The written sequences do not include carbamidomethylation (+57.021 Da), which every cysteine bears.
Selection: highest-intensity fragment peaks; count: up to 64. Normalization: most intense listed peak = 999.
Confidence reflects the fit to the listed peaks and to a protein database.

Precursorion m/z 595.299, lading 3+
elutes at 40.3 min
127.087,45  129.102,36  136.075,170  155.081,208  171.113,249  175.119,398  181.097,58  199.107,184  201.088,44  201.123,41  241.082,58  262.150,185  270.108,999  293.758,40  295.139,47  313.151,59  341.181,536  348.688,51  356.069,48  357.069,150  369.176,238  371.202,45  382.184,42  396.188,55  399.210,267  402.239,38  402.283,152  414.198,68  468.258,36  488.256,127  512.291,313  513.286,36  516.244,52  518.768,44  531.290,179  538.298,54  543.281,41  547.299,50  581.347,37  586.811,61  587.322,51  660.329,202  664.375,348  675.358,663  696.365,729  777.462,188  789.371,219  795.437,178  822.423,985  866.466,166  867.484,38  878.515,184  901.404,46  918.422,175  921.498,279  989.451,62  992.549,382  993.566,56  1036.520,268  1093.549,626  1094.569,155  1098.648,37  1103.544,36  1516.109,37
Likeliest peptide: VRDPLDVAEEEENLR (near certain, 99%)
Elemental formula: C74H122N22O29; Theoretical neutral mass: 1782.8748 Da; Intensity explained: 22%; Bond coverage: 11 of 14; Species: Toxoplasma gondii
Fragment assignments: 175.119: y1, 348.688: b6++, 371.202: b3, 402.239: y3, 468.258: b4, 513.286: y4-H2O, 531.290: y4, 581.347: b5, 660.329: y5, 696.365: b6, 789.371: y6, 795.437: b7, 866.466: b8, 901.404: y7-NH3, 918.422: y7, 989.451: y8

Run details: The sample analysed here came from Toxoplasma gondii GT1. Digestion: trypsin. For these measurements the instrument was Q Exactive Plus.